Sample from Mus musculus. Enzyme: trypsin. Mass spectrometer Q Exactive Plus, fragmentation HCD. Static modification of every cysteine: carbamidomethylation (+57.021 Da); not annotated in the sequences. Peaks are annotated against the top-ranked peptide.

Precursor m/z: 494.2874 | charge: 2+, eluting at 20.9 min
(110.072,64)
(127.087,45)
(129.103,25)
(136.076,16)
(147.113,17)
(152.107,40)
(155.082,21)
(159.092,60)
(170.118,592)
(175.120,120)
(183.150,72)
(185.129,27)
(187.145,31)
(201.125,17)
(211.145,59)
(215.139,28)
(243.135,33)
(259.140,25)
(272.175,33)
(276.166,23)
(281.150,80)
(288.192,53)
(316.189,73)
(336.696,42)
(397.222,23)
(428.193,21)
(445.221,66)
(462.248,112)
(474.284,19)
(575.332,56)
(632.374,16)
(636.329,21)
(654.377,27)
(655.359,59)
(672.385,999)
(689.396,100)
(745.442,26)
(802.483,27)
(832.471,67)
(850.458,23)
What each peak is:
* 175.12 = y(1)
* 276.17 = y(2)
* 462.25 = y(3)
* 575.33 = y(4)
* 672.39 = y(5)
* 336.70 = y(5)++
* 316.19 = b(2)
* 259.14 = y(2)-NH3
* 445.22 = y(3)-NH3
* 654.38 = y(5)-H2O
* 655.36 = y(5)-NH3
* 288.19 = a(2)
* 183.15 = int PI-CO
* 211.15 = int PI
* 397.22 = int PIW
* 159.09 = imm(W)
Match: TK[+86.0368]PIWTR
Match probability: 0.90
Modifications: hydroxyisobutyrylation on K2
Elemental formula: C46H74N12O12
Theoretical neutral mass: 986.5549 Da
Bond coverage: 5 of 6
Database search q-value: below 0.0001